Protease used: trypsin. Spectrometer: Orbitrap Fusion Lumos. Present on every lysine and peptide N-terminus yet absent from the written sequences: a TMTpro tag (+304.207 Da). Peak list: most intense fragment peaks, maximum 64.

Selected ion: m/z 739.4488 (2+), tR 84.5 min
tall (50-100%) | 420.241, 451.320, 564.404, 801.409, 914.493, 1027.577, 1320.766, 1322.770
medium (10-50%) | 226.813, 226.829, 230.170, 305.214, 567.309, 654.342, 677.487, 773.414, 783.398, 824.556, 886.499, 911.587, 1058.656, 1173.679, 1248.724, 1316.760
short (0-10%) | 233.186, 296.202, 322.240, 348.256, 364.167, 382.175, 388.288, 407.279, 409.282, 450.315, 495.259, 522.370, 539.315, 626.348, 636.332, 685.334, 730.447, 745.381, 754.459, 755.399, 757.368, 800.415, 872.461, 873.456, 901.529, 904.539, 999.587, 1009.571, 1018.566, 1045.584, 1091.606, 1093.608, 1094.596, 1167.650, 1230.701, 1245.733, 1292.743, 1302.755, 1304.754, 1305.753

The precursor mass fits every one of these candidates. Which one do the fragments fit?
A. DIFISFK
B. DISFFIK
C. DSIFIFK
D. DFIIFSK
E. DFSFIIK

Answer: E
Looking at matched b and y ions, we get 4 for A, 6 for B, 4 for C, 6 for D and 12 for E.

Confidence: firm
Peak identities:
451.320: y1
564.404: y2
677.487: y3
824.556: y4
911.587: y5
1058.656: y6
420.241: b1
567.309: b2
654.342: b3
801.409: b4
914.493: b5
1027.577: b6
636.332: b3-18
783.398: b4-18
1009.571: b6-18
539.315: a2
626.348: a3
773.414: a4
886.499: a5
999.587: a6
730.447: prec-18(2+)
364.167: internal FSF-18
382.175: internal FSF
495.259: internal FSFI
305.214: intact tag